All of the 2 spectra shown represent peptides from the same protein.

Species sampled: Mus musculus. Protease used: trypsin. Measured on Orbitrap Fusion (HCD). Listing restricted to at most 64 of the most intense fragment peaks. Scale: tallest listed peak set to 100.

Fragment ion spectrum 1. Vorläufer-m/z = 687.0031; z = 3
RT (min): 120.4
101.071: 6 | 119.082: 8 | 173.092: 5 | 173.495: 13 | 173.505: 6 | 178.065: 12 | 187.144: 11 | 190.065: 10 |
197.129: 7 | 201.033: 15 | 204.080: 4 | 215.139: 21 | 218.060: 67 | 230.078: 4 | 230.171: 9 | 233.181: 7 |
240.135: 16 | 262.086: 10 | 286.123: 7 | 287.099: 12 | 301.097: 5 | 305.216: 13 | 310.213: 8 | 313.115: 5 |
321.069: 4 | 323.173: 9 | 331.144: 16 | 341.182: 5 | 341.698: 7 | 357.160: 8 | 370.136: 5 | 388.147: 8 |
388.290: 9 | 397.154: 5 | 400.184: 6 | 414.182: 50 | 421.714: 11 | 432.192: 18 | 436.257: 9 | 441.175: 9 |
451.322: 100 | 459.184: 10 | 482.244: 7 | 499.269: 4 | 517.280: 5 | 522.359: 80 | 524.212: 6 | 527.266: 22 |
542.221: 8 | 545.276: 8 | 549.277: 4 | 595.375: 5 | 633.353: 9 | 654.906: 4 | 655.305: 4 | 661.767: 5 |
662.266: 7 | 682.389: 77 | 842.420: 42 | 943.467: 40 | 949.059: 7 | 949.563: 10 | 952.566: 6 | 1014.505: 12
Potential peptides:
1. GC(cam)ITIIGGGDTATC(cam)C(cam)AK(tmtpro), 0.99
Annotation: y1 = 451.322; y2 = 522.359; y3 = 682.389; y3 2+ = 341.698; y4 = 842.420; y4 2+ = 421.714; y5 = 943.467; y6 = 1014.505; b2 = 218.060; b3 = 331.144; b4 = 432.192; b5 = 545.276; y7-H2O 2+ = 549.277; b4-H2O = 414.182; b5-H2O = 527.266; a2 = 190.065; a5 = 517.280; int TA = 173.092; int IT-CO = 187.144; int IT-H2O = 197.129; int IT = 215.139; int GGD = 230.078; int TC(cam) = 262.086; int GGGD = 287.099; int C(cam)C(cam) = 321.069; tag ion = 305.216

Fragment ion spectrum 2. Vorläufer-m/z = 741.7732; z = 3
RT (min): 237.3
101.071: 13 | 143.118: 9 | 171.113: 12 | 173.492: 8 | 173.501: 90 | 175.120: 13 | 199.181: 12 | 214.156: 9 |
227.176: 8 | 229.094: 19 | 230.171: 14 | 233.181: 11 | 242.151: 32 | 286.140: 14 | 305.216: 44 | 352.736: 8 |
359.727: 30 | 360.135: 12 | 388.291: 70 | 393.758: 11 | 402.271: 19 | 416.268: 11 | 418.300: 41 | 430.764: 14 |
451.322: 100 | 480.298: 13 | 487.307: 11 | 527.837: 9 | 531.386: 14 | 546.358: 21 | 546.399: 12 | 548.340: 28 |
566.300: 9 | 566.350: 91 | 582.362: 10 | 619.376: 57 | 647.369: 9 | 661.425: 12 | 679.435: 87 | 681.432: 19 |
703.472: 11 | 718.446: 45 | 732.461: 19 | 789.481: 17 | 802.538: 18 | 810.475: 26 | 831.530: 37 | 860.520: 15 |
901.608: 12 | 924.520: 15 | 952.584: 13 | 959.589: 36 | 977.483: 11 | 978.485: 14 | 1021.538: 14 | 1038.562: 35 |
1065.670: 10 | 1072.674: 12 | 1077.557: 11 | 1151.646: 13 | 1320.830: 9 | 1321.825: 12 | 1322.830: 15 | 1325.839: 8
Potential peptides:
1. VADK(tmtpro)IQLINNMLDK(tmtpro), 0.99
Annotation: y1 = 451.322; y2 = 566.350; y3 = 679.435; y4 = 810.475; y5 = 924.520; y6 = 1038.562; y7 = 1151.646; b2 = 171.113; b3 = 286.140; b4 = 718.446; b4 2+ = 359.727; b5 = 831.530; b5 2+ = 416.268; b6 = 959.589; b6 2+ = 480.298; b7 = 1072.674; y2-H2O = 548.340; y3-H2O = 661.425; y6-NH3 = 1021.538; b7-H2O 2+ = 527.837; a2 = 143.118; int LI-CO = 199.181; int IQ-CO = 214.156; int LI = 227.176; int NN = 229.094; int IQ = 242.151; int NNM = 360.135; int K(tmtpro)I = 546.399; int ADK(tmtpro) = 619.376; int ADK(tmtpro)I = 732.461; int DK(tmtpro)IQ = 789.481; imm. Q = 101.071; tag ion = 305.216

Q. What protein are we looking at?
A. Phosphoglycerate kinase 1 (Pgk1, P09411).

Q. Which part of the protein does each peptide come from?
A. VADKIQLINNMLDK (217-230), GCITIIGGGDTATCCAK (366-382).

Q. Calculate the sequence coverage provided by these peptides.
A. The covered part amounts to 31 of 417 residues (7%).